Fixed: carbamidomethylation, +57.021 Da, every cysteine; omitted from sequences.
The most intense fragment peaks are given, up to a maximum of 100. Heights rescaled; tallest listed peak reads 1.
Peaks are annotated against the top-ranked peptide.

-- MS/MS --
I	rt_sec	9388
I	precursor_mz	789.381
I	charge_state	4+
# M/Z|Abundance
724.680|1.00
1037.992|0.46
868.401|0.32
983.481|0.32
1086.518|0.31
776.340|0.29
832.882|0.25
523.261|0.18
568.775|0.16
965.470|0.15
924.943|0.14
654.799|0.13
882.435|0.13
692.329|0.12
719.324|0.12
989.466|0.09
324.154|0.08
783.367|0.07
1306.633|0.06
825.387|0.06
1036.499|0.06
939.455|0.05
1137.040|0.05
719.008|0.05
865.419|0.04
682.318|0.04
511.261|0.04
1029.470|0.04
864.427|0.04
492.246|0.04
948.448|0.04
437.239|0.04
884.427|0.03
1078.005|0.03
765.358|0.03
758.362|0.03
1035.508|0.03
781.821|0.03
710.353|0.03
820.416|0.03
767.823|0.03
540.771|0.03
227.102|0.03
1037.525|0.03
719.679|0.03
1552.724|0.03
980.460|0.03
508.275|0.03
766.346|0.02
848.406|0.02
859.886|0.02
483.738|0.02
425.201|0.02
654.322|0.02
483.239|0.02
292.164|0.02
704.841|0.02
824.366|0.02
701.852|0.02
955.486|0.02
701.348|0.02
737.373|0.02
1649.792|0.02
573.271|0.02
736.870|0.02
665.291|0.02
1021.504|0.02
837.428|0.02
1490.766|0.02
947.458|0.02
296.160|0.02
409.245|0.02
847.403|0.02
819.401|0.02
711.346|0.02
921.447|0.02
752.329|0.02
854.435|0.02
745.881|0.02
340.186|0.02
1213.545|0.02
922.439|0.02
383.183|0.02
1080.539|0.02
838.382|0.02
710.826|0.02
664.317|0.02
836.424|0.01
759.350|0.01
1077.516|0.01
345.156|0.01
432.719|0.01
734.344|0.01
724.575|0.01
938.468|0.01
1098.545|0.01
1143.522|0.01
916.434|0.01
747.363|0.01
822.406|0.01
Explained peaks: y4 (523.261) | y6 +ND (752.329) | y7 +I (865.419) | y8 2+ +R (511.261) | y9 2+ +D (568.775) | y11 2+ +GD (654.799) | y12 2+ +E (719.324) | y13 2+ +N (776.340) | y14 2+ +L (832.882) | y15 2+ +A (868.401) | y16 2+ +I (924.943) | y17 2+ +E (989.466) | y18 2+ +P (1037.992) | y18 3+ (692.329) | y19 2+ +P (1086.518) | y19 3+ (724.680) | y20 2+ +T (1137.040) | y20 3+ (758.362) | b2 +YK (292.164) | b5 +ENF (682.318) | b6 +T (783.367) | b7 +V (882.435) | b8 +T (983.481) | b8 2+ (492.246) | b9 +P (1080.539) | b9 2+ (540.771) | b11 +PE (1306.633) | b13 2+ +IA (745.881) | y7-H2O (847.403) | y13-NH3 2+ (767.823) | y14-NH3 2+ (824.366) | y15-NH3 2+ (859.886) | y16-NH3 2+ (916.434) | y17-H2O 2+ (980.460) | y18-NH3 2+ (1029.470) | y19-H2O 2+ (1077.516) | y19-NH3 2+ (1078.005) | b5-NH3 (665.291) | b6-H2O (765.358) | b6-NH3 (766.346) | b6-H2O 2+ (383.183) | b7-H2O (864.427) | b7-H2O 2+ (432.719) | b8-H2O (965.470) | b8-H2O 2+ (483.239) | b12-H2O 2+ (701.348) | b12-NH3 2+ (701.852) | b13-H2O 2+ (736.870) | a5 (654.322) | a7 (854.435) | a8 (955.486) | int PE (227.102) | int TPP (296.160) | int PPE (324.154) | int PEI (340.186) | int TPPE (425.201) | int PPEI (437.239) | int PPEIA (508.275) | b8-H2O 2+ iso1 (483.738) | b13-H2O 2+ iso1 (737.373)
Matches:
1. YKENFTVTPPEIALNEGDDRINDGQYR: very strong
Modifications: none | Molecular formula: C137H208N38O48 | Share of listed intensity explained: 85% | Bonds covered: 18 of 26 | Measured neutral mass: 3153.495 Da | Residues the ladder does not order: Y1-K2, E3-F5, G17-D18, N22-D23, G24-R27

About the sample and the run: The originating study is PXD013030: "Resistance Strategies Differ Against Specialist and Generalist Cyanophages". Recorded for this sample: organism: Synechococcus; treatment: cyanophage infection. The digest was prepared with trypsin. The mass spectrometer used was Q Exactive, with HCD as the fragmentation method.